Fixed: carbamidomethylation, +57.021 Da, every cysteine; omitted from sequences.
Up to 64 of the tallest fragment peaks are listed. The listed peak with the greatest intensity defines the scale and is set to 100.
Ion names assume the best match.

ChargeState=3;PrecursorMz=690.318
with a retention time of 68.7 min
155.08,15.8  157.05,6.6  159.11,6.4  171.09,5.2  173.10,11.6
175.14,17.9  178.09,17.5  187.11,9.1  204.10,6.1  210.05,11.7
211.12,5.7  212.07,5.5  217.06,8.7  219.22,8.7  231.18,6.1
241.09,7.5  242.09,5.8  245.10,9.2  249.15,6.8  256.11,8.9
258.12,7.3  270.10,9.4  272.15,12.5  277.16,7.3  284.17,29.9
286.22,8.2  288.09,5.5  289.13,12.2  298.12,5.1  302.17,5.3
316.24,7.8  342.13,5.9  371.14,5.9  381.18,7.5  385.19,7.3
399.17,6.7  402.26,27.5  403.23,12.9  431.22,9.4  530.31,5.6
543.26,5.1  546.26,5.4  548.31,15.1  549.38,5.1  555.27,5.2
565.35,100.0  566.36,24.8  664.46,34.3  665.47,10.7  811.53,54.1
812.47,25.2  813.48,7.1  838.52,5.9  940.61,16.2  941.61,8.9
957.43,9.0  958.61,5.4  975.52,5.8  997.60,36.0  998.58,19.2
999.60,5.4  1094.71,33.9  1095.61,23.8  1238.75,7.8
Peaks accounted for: b2-H2O at 155.08, b2 at 173.10, y1 at 175.14, a3 at 258.12, y2-NH3 at 272.15, b3 at 286.22, y2 at 289.13, y3-NH3 at 385.19, y3 at 402.26, b6-H2O at 555.27, y4 at 565.35, y4 iso1 at 566.36, y5 at 664.46, y5 iso1 at 665.47, y6 at 811.53, y6 iso1 at 812.47, y7 at 940.61, y7 iso1 at 941.61, b10-H2O at 957.43, b10-H2O iso1 at 958.61, b10 at 975.52, y8 at 997.60, y8 iso1 at 998.58, y9 at 1094.71, y9 iso1 at 1095.61, y11 at 1238.75
Call: DGLEGTEEGSPGEFVYLNR
Match confidence: 99%
Modifications: none
Monoisotopic mass: 2067.9385 Da
Matched intensity: 64%
Bonds covered: 12 of 18
Precursor neutral mass: 2067.932 Da

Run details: The protease used was trypsin. Fragmentation mode: HCD. MS2 resolution: low (0.5 m/z tolerance).